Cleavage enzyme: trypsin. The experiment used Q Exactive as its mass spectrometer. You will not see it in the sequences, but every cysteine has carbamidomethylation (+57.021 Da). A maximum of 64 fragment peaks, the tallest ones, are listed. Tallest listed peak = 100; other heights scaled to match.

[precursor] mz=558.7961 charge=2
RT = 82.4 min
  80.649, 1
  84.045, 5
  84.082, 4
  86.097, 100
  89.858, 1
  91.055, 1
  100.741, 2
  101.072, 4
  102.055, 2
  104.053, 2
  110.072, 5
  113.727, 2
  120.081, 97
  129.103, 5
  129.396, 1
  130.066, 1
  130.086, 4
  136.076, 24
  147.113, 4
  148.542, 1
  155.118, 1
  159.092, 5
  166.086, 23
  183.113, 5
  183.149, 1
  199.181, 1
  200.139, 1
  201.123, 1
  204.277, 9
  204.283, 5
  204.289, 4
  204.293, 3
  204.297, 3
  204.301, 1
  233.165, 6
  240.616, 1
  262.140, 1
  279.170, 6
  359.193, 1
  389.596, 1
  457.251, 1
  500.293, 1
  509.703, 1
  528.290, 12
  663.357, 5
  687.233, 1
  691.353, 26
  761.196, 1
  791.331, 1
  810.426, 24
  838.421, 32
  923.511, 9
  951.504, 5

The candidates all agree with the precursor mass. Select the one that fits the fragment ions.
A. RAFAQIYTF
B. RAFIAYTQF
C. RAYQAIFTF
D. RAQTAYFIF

D. Per candidate, the matched b and y ions number 2 for A, 2 for B, 2 for C and 7 for D.

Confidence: secure
Annotated peaks: 84.045 -> immonium Q-NH3; 86.097 -> immonium L/I; 101.072 -> immonium Q; 120.081 -> immonium F; 136.076 -> immonium Y; 166.086 -> y1; 279.170 -> y2; 457.251 -> b4; 500.293 -> a5; 528.290 -> b5; 663.357 -> a6; 691.353 -> b6; 810.426 -> a7; 838.421 -> b7; 923.511 -> a8; 951.504 -> b8